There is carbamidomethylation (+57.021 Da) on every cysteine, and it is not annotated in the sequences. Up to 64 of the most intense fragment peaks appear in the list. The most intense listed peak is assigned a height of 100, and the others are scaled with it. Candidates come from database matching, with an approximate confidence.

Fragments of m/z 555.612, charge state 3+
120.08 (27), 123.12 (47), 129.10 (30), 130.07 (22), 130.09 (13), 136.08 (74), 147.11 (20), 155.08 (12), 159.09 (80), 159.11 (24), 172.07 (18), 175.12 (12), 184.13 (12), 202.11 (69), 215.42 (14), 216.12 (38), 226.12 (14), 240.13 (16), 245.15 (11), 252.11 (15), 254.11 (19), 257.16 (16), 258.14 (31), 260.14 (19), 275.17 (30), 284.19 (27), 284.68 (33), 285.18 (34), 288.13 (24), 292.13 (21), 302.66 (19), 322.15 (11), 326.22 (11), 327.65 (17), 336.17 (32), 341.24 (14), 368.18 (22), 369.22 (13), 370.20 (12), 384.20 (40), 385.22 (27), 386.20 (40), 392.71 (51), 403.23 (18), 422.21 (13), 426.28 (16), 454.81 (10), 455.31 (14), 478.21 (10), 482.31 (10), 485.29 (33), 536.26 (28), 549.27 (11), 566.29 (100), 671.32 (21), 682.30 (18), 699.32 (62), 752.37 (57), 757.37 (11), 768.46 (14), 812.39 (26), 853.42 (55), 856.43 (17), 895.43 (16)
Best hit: GNIHNYLTWYQQK
Confidence: high
Not ruled out: nothing close
PTMs: none; Chemical formula: C77H109N21O21; Bond coverage: 10 of 12; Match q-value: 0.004; Protein: LC protein (LC, A0A0C6EL31); Protein positions: 47-59; Protein's organism: Mus musculus; Termini: one end was not made by the enzyme; Order not shown by the fragments: G1-N2, I3-H4
Fragment annotation: y1 (147.11); y2 (275.17); y3 (403.23); y4 (566.29); y5 (752.37); y6 (853.42); b2 (172.07); b4 (422.21); b5 (536.26); b6 (699.32); y1-H2O (129.10); y1-NH3 (130.09); y2-NH3 (258.14); y3-H2O (385.22); y3-NH3 (386.20); y4-NH3 (549.27); y5-NH3^2 (368.18); b6-NH3 (682.30); a3 (257.16); a6 (671.32); internal HN (252.11); internal TW-CO (260.14); internal TW (288.13); internal YQ (292.13); internal WYQ (478.21); imm Y (136.08); imm W (159.09)

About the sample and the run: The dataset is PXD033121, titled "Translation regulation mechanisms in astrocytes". Source organism: Mus musculus. Peptides were produced with trypsin as the protease. Data were collected with HCD fragmentation on Q Exactive HF.